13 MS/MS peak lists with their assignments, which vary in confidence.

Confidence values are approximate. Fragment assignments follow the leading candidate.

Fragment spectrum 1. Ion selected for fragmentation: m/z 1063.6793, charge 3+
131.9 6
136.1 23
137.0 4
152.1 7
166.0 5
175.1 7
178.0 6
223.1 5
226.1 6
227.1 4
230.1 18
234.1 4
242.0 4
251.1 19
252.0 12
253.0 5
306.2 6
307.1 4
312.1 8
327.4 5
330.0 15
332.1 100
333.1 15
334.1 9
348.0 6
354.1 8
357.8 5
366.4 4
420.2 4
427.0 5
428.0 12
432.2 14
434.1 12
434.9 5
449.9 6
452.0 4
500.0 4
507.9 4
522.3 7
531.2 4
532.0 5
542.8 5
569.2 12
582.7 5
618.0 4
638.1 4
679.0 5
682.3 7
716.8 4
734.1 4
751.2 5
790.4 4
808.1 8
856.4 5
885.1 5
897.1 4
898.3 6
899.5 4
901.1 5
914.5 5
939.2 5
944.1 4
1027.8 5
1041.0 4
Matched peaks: none made
Likeliest peptide: unassigned
Observed mass: 3188.016 Da

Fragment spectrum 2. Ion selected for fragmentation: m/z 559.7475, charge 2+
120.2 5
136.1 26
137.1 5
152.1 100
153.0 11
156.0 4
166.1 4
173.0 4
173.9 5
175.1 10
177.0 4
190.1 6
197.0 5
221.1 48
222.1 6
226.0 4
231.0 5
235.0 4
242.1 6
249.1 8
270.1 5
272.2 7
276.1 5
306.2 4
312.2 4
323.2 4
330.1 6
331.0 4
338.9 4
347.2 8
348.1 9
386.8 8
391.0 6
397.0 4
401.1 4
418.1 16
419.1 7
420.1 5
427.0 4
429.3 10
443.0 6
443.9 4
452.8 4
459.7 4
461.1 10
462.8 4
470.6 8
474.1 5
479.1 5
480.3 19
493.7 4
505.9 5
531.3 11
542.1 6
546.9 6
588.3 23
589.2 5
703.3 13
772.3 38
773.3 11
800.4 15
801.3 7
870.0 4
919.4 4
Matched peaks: {"a2": 221.1, "b7": 772.3, "y6": 588.3, "y4": 418.1, "y7": 703.3, "b7+i": 773.3, "y5": 531.3, "y1": 175.1, "y3": 347.2, "b2": 249.1, "y3-NH3": 330.1, "imm F": 120.2, "b2-H2O": 231.0, "y6+i": 589.2, "y2": 276.1, "y9-H3PO4": 919.4}
Likeliest peptide: TFS(ph)DGLAATR
Conf.: 0.80
Next best: T(ph)FSDGLAATR, probability 0.15
Observed mass: 1117.480 Da

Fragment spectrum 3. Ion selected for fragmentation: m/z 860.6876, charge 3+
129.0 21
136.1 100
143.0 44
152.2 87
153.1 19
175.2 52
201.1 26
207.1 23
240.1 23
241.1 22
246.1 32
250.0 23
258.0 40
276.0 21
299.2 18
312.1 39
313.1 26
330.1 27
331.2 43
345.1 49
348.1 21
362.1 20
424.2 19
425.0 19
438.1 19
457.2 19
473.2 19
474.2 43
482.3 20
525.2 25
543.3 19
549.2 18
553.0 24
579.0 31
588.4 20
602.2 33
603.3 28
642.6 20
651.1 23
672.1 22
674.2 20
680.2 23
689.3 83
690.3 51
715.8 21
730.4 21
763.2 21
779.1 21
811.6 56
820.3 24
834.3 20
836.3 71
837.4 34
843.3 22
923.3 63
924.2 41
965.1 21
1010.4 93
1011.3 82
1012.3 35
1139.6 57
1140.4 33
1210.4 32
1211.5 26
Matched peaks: {"y9": 1010.4, "y6": 689.3, "y7": 836.3, "y8": 923.3, "y10": 1139.6, "y1": 175.2, "y3 or b4": 345.1, "b2": 143.0, "y4": 474.2, "y8+i": 924.2, "b3": 258.0, "y7+i": 837.4, "y5": 602.2, "y10+i": 1140.4, "y11": 1210.4, "y2": 246.1, "y11+i": 1211.5, "b17-H2O^2": 820.3, "b3-H2O": 240.1, "b9-NH3": 843.3, "y13-H2O^2": 715.8, "b7": 674.2, "y4-NH3": 457.2, "b5": 473.2}
Likeliest peptide: AADSQNSGEGNTS(ph)AAESSFSQEVAR
Conf.: 0.50
Next best: AADSQNSGEGNT(ph)SAAESSFSQEVAR, probability 0.25; AADSQNS(ph)GEGNTSAAESSFSQEVAR, probability 0.10; AADS(ph)QNSGEGNTSAAESSFSQEVAR, probability 0.05
Observed mass: 2579.041 Da

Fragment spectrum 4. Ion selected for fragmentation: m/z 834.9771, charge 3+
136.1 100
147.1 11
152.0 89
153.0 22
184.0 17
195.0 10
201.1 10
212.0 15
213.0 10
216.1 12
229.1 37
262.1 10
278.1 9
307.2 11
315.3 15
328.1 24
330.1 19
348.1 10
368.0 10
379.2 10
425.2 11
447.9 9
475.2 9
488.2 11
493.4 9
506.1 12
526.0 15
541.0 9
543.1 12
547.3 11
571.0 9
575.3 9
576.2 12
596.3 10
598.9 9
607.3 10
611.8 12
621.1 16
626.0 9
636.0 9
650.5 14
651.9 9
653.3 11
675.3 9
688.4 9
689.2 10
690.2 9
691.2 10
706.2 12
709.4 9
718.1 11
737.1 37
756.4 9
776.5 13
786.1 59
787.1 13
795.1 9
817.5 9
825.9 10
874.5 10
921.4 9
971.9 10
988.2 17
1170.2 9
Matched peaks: {"imm Y": 136.1, "b2": 229.1, "b3": 328.1, "y5": 621.1, "y4": 506.1, "b6": 706.2, "b5": 543.1, "y1": 147.1, "a2": 201.1, "b6-NH3": 689.2, "y2": 262.1, "b8": 921.4}
Likeliest peptide: NNVTNYNTVVEANS(ph)DS(ph)DDEDK
Conf.: 0.80
Next best: NNVTNYNT(ph)VVEANS(ph)DSDDEDK, probability 0.10; NNVTNYNT(ph)VVEANSDS(ph)DDEDK, probability 0.10
Observed mass: 2501.909 Da

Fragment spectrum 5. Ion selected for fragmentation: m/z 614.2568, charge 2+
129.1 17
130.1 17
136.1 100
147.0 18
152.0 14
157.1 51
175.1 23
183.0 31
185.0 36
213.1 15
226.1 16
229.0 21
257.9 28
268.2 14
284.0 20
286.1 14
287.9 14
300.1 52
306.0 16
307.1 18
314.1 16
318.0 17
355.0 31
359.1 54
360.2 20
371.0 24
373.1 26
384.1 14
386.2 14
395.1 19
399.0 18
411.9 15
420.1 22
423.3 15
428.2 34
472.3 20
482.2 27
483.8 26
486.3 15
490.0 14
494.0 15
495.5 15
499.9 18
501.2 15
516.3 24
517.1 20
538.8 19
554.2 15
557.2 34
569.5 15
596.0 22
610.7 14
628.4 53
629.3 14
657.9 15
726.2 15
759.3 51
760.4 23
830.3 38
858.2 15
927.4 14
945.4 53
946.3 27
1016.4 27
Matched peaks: {"y3": 359.1, "y9-H3PO4": 945.4, "y6-H3PO4": 628.4, "b3": 300.1, "y7-H3PO4": 759.3, "a2": 157.1, "y8-H3PO4": 830.3, "b2": 185.0, "y5-H3PO4": 557.2, "y4-H3PO4": 428.2, "y10-H3PO4": 1016.4, "y9-H3PO4+i": 946.3, "b4": 371.0, "y1": 175.1, "y7-H3PO4+i": 760.4, "y6": 726.2, "y6-H3PO4+i": 629.3}
Likeliest peptide: LADAMAES(ph)PSR
Conf.: 0.98
Calculated monoisotopic mass: 1226.5003 Da | Observed mass: 1226.499 Da | Order not fixed by the main ion series: L1-A2, A6-S8, P9-S10

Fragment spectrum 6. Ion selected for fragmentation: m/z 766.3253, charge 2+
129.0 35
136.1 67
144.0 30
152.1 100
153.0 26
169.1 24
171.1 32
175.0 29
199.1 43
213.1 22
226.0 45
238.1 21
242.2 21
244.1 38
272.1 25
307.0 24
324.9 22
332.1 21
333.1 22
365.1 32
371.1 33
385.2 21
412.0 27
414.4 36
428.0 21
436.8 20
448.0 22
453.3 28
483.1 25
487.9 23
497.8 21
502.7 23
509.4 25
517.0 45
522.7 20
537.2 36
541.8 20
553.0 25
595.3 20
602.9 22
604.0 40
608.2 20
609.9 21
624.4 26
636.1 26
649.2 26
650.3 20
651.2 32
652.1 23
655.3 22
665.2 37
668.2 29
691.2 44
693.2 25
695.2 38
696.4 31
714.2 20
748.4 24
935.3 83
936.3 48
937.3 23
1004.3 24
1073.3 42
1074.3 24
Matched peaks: {"y9": 935.3, "y9+i": 936.3, "y5": 517.0, "y7": 691.2, "y6": 604.0, "y1": 175.0, "b5-H2O": 412.0, "y10-H3PO4": 1004.3, "b4-H2O": 324.9, "y3-NH3": 332.1, "y11^2": 595.3}
Likeliest peptide: SGPTSS(ph)PFSSPASSR
Conf.: 0.90
Calculated monoisotopic mass: 1530.6352 Da | Observed mass: 1530.636 Da | Order not fixed by the main ion series: S1-T4, S5-S6, P7-F8, P11-S14

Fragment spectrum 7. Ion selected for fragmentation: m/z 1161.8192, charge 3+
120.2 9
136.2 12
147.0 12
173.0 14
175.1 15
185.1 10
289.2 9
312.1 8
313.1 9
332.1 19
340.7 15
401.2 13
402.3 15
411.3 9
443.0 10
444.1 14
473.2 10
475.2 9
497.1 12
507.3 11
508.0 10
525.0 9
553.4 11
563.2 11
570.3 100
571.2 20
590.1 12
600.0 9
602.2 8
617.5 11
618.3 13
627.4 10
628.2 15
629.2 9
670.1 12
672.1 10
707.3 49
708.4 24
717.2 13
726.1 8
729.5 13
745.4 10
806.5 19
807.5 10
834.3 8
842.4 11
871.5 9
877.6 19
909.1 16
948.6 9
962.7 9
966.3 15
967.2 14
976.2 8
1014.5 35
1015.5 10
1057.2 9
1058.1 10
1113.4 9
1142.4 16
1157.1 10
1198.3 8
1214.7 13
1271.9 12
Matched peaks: {"y5": 570.3, "y6": 707.3, "y9": 1014.5, "y6+i": 708.4, "y5+i": 571.2, "y8": 877.6, "y7": 806.5, "y10": 1142.4, "y16^2": 909.1, "y3": 402.3, "y1": 175.1, "y13^2": 729.5, "b6-H3PO4": 618.3, "y22-H3PO4^2": 1214.7, "y4 or b4": 473.2, "y9+i": 1015.5, "y21-H3PO4^2": 1157.1, "y7+i": 807.5, "y2": 289.2, "imm F": 120.2}
Likeliest peptide: GTFS(ph)DQELDAQS(ph)LDDEDDSLQHAVHPALNR
Conf.: 0.60
Next best: GT(ph)FSDQELDAQS(ph)LDDEDDSLQHAVHPALNR, probability 0.35
Observed mass: 3482.436 Da

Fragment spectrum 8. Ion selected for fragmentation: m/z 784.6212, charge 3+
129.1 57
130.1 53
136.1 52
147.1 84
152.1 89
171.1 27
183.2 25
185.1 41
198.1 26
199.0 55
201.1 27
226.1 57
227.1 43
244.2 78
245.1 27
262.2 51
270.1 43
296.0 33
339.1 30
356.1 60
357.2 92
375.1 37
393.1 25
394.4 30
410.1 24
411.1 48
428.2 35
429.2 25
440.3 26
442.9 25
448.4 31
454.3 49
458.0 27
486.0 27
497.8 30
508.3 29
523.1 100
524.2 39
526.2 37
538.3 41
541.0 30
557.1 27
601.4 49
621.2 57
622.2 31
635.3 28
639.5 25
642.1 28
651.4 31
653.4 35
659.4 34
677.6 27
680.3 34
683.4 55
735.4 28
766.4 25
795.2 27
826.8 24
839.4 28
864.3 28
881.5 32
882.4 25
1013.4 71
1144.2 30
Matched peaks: {"y3": 357.2, "y1": 147.1, "b2": 244.2, "b3-NH3": 356.1, "y5": 621.2, "y8-H3PO4": 881.5, "y6-H3PO4": 651.4, "y5+i": 622.2, "y3-H2O": 339.1, "y7": 864.3, "b4-H2O": 486.0, "y7-H3PO4": 766.4}
Likeliest peptide: QDEMDES(ph)DDDLDDKPS(ph)PIK
Conf.: 0.99
Calculated monoisotopic mass: 2350.8437 Da | Observed mass: 2350.842 Da | Order not fixed by the main ion series: Q1-D2, E3-D12, D13-K14, P15-S16, P17-I18

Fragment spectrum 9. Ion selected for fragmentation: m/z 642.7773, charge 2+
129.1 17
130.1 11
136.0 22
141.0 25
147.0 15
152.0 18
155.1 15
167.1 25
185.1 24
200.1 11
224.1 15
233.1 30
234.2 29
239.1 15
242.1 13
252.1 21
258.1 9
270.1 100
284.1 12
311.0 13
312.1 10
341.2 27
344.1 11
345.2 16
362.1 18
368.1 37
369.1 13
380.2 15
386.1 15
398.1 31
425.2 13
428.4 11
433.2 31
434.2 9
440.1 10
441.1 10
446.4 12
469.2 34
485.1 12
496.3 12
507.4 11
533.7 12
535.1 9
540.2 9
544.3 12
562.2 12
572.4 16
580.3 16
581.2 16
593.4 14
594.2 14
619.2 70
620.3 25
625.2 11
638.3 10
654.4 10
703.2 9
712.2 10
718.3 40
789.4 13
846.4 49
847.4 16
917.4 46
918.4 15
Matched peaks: {"b3-H3PO4": 270.1, "y6": 619.2, "y9": 846.4, "y10": 917.4, "y7": 718.3, "b3": 368.1, "b6-H3PO4": 469.2, "b5-H3PO4": 398.1, "y4": 433.2, "b4-H3PO4": 341.2, "y6+i": 620.3, "b2-H3PO4": 141.0, "y3": 362.1, "y1-H2O": 129.1, "y9+i": 847.4, "y3-NH3": 345.2, "y1": 147.0, "y10+i": 918.4, "b2": 239.1, "b3+i": 369.1, "y8": 789.4, "y5": 562.2, "y5-H2O": 544.3, "b8-H3PO4": 625.2, "y3-H2O": 344.1, "y4+i": 434.2}
Likeliest peptide: S(ph)AEAGAVGEAQSK
Conf.: 0.99
Calculated monoisotopic mass: 1283.5395 Da | Observed mass: 1283.540 Da | Order not fixed by the main ion series: S1-A2, Q11-S12

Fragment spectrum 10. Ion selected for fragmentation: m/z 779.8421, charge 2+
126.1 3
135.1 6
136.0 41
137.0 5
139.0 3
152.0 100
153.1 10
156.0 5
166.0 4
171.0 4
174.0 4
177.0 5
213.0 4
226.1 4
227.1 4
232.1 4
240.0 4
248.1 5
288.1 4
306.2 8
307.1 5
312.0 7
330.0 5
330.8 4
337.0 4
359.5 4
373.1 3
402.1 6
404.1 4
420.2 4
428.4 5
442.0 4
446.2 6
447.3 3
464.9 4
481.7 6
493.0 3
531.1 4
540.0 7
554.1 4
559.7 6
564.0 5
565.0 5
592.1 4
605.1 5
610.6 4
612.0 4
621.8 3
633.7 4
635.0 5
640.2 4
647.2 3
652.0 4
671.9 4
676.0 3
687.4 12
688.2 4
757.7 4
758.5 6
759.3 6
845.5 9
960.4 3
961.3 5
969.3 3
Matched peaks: none made
Likeliest peptide: none found
Observed mass: 1557.670 Da

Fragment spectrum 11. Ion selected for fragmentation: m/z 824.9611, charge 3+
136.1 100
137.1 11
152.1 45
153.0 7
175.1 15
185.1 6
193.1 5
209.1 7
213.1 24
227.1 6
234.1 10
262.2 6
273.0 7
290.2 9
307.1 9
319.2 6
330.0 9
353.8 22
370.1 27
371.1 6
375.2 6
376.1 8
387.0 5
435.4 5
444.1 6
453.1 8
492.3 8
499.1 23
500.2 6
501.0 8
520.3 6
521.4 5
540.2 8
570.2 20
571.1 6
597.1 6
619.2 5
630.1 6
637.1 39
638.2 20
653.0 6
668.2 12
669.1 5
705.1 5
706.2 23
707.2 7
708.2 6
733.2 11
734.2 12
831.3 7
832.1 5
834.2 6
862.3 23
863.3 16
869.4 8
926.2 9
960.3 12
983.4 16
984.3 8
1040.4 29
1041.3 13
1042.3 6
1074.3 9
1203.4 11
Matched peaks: {"imm Y": 136.1, "y5": 637.1, "b3-H3PO4": 370.1, "y6-H3PO4": 706.2, "b4-H3PO4": 499.1, "b7-H3PO4": 862.3, "y6-H3PO4^2": 353.8, "y5+i": 638.2, "b5-H3PO4 or y10^2": 570.2, "y9-H3PO4": 983.4, "b7-H3PO4+i": 863.3, "y1": 175.1, "b7": 960.3, "b5 or b10^2": 668.2, "b6-H3PO4": 733.2, "y11-H3PO4": 1203.4, "b9-H3PO4": 1074.3, "y2": 290.2, "y9-H3PO4^2": 492.3, "y4": 540.2, "y9-H3PO4+i": 984.3, "y7-H3PO4": 869.4, "y3": 453.1, "b6": 831.3, "y6-H3PO4+i": 707.2, "y2-NH3": 273.0, "y5^2": 319.2, "b3-H3PO4+i": 371.1, "b4": 597.1, "y3^2": 227.1, "b4-H3PO4+i": 500.2, "b13-H3PO4^2": 705.1}
Likeliest peptide: S(ph)YHEAYEPDYGGGYS(ph)PSYDR
Conf.: 0.99
Calculated monoisotopic mass: 2471.8621 Da | Observed mass: 2471.861 Da | Order not fixed by the main ion series: S1-E4, A5-Y6, P8-S15

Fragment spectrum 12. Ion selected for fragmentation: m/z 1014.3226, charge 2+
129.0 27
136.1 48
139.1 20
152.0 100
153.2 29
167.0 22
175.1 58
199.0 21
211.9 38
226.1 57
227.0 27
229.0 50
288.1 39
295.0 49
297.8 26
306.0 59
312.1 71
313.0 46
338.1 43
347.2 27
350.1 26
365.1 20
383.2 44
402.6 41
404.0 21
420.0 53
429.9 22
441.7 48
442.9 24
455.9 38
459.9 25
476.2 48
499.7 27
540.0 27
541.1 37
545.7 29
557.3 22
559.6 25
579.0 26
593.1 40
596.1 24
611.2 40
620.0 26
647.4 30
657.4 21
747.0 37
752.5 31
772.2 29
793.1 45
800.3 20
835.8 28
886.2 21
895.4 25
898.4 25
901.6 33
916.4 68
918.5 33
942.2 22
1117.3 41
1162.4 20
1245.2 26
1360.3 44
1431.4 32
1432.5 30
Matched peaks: none made
Likeliest peptide: unassigned
Observed mass: 2026.631 Da

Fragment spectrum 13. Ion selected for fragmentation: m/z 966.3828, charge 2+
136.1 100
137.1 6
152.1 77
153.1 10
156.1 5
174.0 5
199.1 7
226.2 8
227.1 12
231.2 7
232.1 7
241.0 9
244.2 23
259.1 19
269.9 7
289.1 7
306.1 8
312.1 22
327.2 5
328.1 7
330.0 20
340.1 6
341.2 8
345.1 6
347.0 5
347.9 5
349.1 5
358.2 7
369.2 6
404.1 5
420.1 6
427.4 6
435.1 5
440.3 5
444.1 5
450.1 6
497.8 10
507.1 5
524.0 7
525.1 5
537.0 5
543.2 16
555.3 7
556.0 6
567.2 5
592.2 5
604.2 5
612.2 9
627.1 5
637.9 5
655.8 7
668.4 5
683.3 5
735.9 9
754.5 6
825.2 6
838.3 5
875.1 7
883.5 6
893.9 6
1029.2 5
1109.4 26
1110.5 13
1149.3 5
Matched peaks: {"y11-H3PO4": 1109.4, "y2": 244.2, "a3": 330.0, "b2": 259.1, "y5": 543.2, "y2-NH3": 227.1, "b2-H2O": 241.0, "y6-H3PO4": 612.2, "y2-H2O": 226.2, "a2": 231.2, "b3": 358.2, "y9-H3PO4": 883.5, "b3-H2O": 340.1, "y8-H3PO4": 754.5, "y3": 345.1, "b6-H3PO4": 627.1, "y7-H3PO4": 683.3, "y3-H2O": 327.2}
Likeliest peptide: EEVAS(ph)EPEEAAS(ph)PTTPK
Conf.: 0.98
Calculated monoisotopic mass: 1930.7486 Da | Observed mass: 1930.751 Da | Order not fixed by the main ion series: A4-S12, P13-T14, P16-K17

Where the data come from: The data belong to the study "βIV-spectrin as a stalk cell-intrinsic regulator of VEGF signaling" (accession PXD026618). Derived from Mus musculus. Instrument | Orbitrap Fusion Lumos. Low-resolution MS/MS; allow 0.5 m/z on fragment masses.